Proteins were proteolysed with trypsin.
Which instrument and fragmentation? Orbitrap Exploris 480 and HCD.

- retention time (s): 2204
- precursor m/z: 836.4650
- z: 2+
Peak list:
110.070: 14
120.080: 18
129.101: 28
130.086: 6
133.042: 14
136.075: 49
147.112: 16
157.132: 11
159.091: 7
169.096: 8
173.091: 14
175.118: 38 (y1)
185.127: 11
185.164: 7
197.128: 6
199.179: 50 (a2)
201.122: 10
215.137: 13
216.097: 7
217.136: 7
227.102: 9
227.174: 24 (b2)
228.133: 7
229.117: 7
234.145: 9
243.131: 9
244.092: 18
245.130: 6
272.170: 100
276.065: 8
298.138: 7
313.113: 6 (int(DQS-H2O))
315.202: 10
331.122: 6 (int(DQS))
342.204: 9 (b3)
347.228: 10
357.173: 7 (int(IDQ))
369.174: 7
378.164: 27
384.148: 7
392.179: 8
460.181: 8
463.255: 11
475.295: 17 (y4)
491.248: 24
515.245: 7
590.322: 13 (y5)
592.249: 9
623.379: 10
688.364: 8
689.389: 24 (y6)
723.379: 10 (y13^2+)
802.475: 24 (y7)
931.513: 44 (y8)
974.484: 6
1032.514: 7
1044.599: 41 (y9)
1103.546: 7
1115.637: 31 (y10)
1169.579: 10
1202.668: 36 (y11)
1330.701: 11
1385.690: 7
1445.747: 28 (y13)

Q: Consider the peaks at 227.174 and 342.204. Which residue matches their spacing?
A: Observed 115.030, residue mass 115.027, matched to aspartate (D).

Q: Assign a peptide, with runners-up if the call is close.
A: LIDQSALEIVDTAKR - 99%

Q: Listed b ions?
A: b2 and b3.

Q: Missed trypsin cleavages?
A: It contains 1, located after K14.

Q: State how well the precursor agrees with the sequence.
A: Using the theoretical m/z of 836.4674, one obtains an error of -2.9 ppm.

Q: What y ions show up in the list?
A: y1, y4, y5, y6, y7, y8, y9, y10, y11 and y13.